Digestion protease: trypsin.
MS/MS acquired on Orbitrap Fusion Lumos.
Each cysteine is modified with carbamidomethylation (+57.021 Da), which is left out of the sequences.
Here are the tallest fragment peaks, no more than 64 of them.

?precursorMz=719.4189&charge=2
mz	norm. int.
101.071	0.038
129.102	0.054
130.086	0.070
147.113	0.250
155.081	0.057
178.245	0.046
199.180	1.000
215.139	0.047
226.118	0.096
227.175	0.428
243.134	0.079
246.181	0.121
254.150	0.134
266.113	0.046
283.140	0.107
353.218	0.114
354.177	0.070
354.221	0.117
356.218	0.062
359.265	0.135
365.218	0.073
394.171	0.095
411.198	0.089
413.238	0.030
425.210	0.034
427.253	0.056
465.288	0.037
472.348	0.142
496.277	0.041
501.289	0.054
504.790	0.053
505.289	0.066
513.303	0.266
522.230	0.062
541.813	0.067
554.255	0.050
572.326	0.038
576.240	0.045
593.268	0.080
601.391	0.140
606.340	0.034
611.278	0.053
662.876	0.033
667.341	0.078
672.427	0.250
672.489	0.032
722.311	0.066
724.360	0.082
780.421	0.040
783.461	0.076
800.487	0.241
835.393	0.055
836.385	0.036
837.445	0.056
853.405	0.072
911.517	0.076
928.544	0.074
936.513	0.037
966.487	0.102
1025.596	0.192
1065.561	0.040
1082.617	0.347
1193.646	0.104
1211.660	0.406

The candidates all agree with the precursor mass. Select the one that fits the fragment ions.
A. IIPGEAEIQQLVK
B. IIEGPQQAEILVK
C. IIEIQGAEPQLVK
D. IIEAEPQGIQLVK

Select B (IIEGPQQAEILVK).

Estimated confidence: high
Peak labels:
imm. Q 101.071
y1-18 129.102
y1-17 130.086
y1 147.113
internal GP 155.081
a2 199.180
internal IE-28 215.139
internal PQ 226.118
b2 227.175
internal IE 243.134
y2 246.181
internal GPQ 283.140
internal PQQ 354.177
b3 356.218
y3 359.265
internal GPQQ 411.198
b4 413.238
internal PQQA 425.210
internal AEIL 427.253
y4 472.348
y9-17^2 504.790
y9-17^2+i 505.289
y9^2 513.303
y10^2 541.813
internal PQQAE 554.255
y5 601.391
y11^2 606.340
y12^2 662.876
internal PQQAEI 667.341
y6 672.427
y7-17 783.461
y7 800.487
b8 837.445
y8-17 911.517
y8 928.544
b9 966.487
y9 1025.596
y10 1082.617
y11-18 1193.646
y11 1211.660